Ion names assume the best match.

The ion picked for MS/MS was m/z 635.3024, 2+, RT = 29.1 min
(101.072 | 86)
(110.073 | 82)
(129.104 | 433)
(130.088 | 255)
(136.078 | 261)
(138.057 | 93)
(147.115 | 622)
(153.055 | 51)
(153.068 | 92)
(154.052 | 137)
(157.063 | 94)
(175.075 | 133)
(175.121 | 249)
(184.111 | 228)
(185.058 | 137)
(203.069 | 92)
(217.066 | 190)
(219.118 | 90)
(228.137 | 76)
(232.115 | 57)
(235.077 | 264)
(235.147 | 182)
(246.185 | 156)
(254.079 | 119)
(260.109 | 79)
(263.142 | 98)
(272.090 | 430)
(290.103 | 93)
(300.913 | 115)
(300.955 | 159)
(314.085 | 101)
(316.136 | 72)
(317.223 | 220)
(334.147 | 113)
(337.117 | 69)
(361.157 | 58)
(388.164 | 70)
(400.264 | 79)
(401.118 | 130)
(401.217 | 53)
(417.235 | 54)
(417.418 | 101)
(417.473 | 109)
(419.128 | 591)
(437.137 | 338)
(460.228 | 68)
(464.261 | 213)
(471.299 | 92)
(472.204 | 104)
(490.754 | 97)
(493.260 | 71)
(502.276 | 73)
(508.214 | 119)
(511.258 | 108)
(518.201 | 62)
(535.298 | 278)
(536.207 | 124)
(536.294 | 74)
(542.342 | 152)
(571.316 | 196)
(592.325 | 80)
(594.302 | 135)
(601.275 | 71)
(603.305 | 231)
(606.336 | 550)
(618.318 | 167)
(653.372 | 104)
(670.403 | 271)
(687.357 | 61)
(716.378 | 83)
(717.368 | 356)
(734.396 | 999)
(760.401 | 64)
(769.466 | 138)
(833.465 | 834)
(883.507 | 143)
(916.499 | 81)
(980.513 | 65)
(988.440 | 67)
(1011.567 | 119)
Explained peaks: y1 147.115, y2 246.185, y3 317.223, y4 464.261, y5 535.298, y6 606.336, y7 734.396, y8 833.465, y8^2 417.235, y9^2 490.754, b2 203.069, b3 290.103, b4 437.137, b5 536.207, y1-H2O 129.104, y1-NH3 130.088, y4-CH4SO 400.264, y5-CH4SO 471.299, y7-NH3 717.368, y8-CH4SO 769.466, y9-CH4SO 916.499, b2-H2O 185.058, b3-H2O 272.090, b4-H2O 419.128, b5-H2O 518.201, a2 175.075, a5 508.214, p-CH4SO^2 603.305, internal SM[Oxidation]-H2O 217.066, internal VQ 228.137, internal SM[Oxidation] 235.077, internal SM[Oxidation]V-H2O 316.136, internal SM[Oxidation]V 334.147, internal AAM[Oxidation]A 361.157, imm. Q 101.072
Candidate peptides:
1. DSSM[Oxidation]VQAAM[Oxidation]AVK [0.99]
Chemical formula: C50H88N14O20S2
Theoretical neutral mass: 1268.5741 Da
Order not fixed by the main ion series: D1-S2

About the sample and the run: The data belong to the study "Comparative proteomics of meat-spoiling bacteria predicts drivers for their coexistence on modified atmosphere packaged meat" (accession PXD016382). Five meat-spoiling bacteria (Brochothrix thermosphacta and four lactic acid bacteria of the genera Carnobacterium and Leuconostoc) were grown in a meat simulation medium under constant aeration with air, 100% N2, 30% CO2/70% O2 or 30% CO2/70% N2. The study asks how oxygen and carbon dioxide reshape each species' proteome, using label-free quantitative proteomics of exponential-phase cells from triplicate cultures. The proteins were cleaved with trypsin. Fragment spectra were generated by HCD and measured on Q Exactive HF-X.